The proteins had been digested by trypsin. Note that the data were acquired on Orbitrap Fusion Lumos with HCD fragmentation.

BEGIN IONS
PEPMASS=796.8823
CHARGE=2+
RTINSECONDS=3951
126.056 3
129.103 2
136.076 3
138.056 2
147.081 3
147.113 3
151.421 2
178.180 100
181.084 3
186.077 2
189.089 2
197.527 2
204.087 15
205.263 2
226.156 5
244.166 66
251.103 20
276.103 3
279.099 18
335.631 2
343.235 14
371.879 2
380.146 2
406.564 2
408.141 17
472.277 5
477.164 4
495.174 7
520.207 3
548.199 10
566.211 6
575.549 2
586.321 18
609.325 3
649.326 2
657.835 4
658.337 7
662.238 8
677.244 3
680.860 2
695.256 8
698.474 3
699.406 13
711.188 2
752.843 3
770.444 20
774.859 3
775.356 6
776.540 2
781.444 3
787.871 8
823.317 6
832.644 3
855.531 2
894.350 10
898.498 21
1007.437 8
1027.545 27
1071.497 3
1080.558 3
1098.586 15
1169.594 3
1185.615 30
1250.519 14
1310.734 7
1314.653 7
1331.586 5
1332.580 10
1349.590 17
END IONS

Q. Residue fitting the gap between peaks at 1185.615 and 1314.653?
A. The gap equals 129.038 and corresponds to glutamate (E), which has a residue mass of 129.043.

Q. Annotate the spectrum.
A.
mz,ion
129.10,y1-H2O
136.08,imm(Y)
147.11,y1
226.16,y2-H2O
244.17,y2
251.10,a2
279.10,b2
343.24,y3
380.15,a3
408.14,b3
472.28,y4
477.16,b4-H2O
495.17,b4
548.20,b5-H2O
566.21,b5
586.32,y5
657.84,y12^2+
677.24,b6-H2O
695.26,b6
699.41,y6
770.44,y7
787.87,parent-H2O^2+
823.32,b7
894.35,b8
898.50,y8
1007.44,b9
1027.55,y9
1098.59,y10
1185.62,y11
1250.52,b11
1314.65,y12
1331.59,b12-H2O
1349.59,b12

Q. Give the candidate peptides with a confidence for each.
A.
1. DYESAEQALNEVPK - confident, 99%